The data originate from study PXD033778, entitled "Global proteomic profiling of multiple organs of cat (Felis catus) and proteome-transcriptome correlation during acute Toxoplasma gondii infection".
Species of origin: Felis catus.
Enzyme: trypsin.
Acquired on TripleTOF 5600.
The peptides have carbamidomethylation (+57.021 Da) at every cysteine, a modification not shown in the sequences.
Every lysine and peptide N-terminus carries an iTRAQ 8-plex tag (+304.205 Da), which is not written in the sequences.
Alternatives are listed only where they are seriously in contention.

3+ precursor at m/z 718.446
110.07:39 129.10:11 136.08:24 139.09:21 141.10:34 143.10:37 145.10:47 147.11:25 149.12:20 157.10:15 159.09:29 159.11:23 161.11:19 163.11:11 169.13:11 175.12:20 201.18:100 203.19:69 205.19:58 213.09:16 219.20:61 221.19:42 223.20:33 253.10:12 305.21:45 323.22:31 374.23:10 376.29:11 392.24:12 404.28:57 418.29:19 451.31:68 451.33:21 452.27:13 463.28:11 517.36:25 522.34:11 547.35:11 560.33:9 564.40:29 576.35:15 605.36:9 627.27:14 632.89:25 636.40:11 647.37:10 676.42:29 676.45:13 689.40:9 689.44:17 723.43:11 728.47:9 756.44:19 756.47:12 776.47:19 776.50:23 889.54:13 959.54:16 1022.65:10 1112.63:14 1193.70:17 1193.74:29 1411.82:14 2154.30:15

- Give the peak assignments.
  - y1, 451.31
- y2, 564.40
- y4, 776.50
- b1, 404.28
- b2, 517.36
- b5, 1193.74
- b6²⁺, 632.89
- b7²⁺, 689.44
- a1, 376.29
- tag ion, 305.21

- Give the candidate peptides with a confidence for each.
  VLKEDALPDLK
Reliability: 0.99

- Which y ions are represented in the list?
  y1, y2 and y4.

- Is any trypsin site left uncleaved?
  1: after K3.

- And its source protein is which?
  Ig-like domain-containing protein (A0ABI8AEV8), residues 110 to 120; the same sequence is also encoded elsewhere (other genes: 3).